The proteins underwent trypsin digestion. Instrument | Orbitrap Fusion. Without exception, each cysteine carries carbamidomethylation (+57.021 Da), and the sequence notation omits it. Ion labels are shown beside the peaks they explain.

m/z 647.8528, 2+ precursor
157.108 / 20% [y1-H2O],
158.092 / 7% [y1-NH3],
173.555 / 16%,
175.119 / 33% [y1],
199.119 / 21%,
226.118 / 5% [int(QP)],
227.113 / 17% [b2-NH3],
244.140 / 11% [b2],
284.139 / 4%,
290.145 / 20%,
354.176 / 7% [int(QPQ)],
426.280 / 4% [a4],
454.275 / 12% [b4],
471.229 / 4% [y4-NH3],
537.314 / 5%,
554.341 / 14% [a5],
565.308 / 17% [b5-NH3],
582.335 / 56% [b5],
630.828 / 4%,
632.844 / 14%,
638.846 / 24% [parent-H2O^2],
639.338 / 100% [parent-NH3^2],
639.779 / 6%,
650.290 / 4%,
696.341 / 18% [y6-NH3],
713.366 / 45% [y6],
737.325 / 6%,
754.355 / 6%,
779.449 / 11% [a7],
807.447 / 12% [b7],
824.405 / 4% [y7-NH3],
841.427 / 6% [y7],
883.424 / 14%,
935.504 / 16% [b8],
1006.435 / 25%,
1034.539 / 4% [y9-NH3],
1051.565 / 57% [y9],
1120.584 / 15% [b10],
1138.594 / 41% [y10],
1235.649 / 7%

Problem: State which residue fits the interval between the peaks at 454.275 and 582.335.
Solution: The interval measures 128.060 and matches glutamine (Q), residue mass 128.059.

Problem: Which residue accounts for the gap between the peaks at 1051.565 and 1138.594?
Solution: gap=87.029; residue=serine (S); residue mass=87.032

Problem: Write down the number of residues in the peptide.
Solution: Residues: 11.

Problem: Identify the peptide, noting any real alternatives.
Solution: RSPLQPQQQGR
P(correct): 99%

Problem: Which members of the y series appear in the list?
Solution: y1, y6, y7, y9 and y10.

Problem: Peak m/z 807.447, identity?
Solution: The annotation at m/z 807.447 is b7, which stands for the first 7 residues (RSPLQPQ), charge 1+.

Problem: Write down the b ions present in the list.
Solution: b2, b4, b5, b7, b8 and b10.